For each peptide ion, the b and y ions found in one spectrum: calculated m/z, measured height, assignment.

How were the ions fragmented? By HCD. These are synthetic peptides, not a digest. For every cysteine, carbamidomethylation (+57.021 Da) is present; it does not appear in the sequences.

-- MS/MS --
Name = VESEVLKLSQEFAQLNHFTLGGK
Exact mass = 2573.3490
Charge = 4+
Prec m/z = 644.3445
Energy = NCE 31
131.081, 0.04 y3++
147.113, 0.21 y1+
204.134, 0.10 y2+
229.118, 0.98 b2+
261.156, 0.26 y3+
316.150, 0.43 b3+
374.240, 0.12 y4+
437.233, 0.06 y8++
445.193, 0.10 b4+
475.287, 0.15 y5+
493.775, 0.07 y9++
557.804, 0.12 y10++
593.322, 0.20 y11++
597.313, 0.05 y16+++
622.356, 0.21 y6+
640.011, 0.18 y17+++
666.857, 0.19 y12++
677.706, 0.15 y18+++
710.728, 0.22 y19+++
753.743, 0.11 y20+++
759.415, 0.23 y7+
782.753, 1.00 y21+++
795.407, 0.16 y14++
825.767, 0.33 y22+++
838.923, 0.48 y15++
873.458, 0.33 y8+
895.465, 0.40 y16++
959.513, 0.42 y17++
986.542, 0.24 y9+
1016.055, 0.13 y18++
1065.589, 0.10 y19++
1114.600, 0.14 y10+
1185.637, 0.10 y11+
1332.706, 0.06 y12+

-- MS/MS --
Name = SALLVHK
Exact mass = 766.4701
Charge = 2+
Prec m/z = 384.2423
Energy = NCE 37
147.113, 0.16 y1+
159.076, 0.44 b2+
248.666, 0.01 y4++
272.160, 0.13 b3+
284.172, 1.00 y2+
305.208, 0.03 y5++
383.240, 0.31 y3+
496.324, 0.30 y4+
609.408, 0.15 y5+
680.445, 0.02 y6+

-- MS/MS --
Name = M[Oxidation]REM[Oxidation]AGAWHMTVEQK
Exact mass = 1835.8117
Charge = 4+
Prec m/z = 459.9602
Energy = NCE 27
147.113, 0.26 y1+
217.097, 0.09 b3++
275.171, 0.20 y2+
290.615, 0.40 b4++
304.144, 0.03 b2+
326.133, 0.05 b5++
368.189, 0.04 y6++
377.187, 0.03 y9+++
404.214, 0.05 y3+
419.873, 0.03 y11+++
433.186, 0.31 b3+
436.718, 0.27 y7++
503.282, 0.12 y4+
529.758, 0.27 y8++
563.933, 0.20 y14+++
565.277, 0.39 y9++
580.222, 0.21 b4+
593.787, 1.00 y10++
604.330, 0.40 y5+
629.306, 0.61 y11++
735.371, 0.28 y6+
872.429, 0.12 y7+

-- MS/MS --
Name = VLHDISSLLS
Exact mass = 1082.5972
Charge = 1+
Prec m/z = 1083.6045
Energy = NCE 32
350.219, 0.44 b3+
465.246, 1.00 b4+
578.330, 0.67 b5+
665.362, 0.29 b6+
734.393, 0.44 y7+
752.394, 0.30 b7+
865.478, 0.47 b8+
871.452, 0.14 y8+
978.562, 0.34 b9+

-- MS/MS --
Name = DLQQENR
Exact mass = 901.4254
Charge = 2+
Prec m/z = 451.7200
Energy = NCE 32
175.119, 0.81 y1+
229.118, 0.15 b2+
289.162, 0.28 y2+
418.204, 0.18 y3+
546.263, 0.81 y4+
674.322, 1.00 y5+

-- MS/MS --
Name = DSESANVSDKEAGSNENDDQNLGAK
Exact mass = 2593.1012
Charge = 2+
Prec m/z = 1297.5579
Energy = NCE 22
275.171, 0.38 y3+
388.255, 0.13 y4+
502.298, 0.11 y5+
604.221, 0.12 b6+
630.357, 0.89 y6+
703.289, 0.34 b7+
745.384, 0.59 y7+
845.387, 0.11 y16++
905.348, 0.36 b9+
946.417, 0.11 y18++
974.454, 0.17 y9+
995.951, 0.09 y19++
1052.973, 0.22 y20++
1088.491, 0.09 y21++
1132.007, 0.36 y22++
1162.486, 0.25 b11+
1217.539, 0.21 y11+
1233.523, 0.43 b12+
1240.044, 1.00 y24++
1290.544, 0.60 b13+
1361.593, 0.38 y13+
1432.630, 0.31 y14+
1561.672, 0.18 y15+
1689.767, 0.24 y16+
1804.794, 0.10 y17+
1964.759, 0.16 b19+

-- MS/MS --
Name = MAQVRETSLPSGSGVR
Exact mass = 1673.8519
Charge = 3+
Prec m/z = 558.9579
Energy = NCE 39
175.119, 0.22 y1+
203.085, 0.06 b2+
274.187, 0.01 y2+
330.177, 0.24 y7++
331.143, 0.07 b3+
331.209, 0.03 y3+
418.241, 0.04 y4+
430.212, 0.03 b4+
452.221, 0.01 b8++
475.262, 0.25 y5+
545.280, 0.04 y11++
562.294, 0.73 y6+
586.313, 0.05 b5+
623.331, 0.04 y12++
659.347, 1.00 y7+
672.865, 0.04 y13++
715.356, 0.03 b6+
736.894, 0.08 y14++
772.413, 0.14 y15++
816.403, 0.03 b7+
903.435, 0.28 b8+
960.511, 0.01 y10+
1016.519, 0.08 b9+
1089.553, 0.01 y11+

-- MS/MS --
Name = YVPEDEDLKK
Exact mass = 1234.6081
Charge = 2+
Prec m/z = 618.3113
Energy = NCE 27
147.113, 0.01 y1+
263.139, 0.11 b2+
275.208, 0.01 y2+
360.192, 0.01 b3+
388.292, 0.02 y3+
487.245, 1.00 y8++
503.319, 0.01 y4+
536.780, 0.02 y9++
632.361, 0.01 y5+
747.388, 0.03 y6+
876.431, 0.02 y7+
973.484, 0.49 y8+
1072.552, 0.01 y9+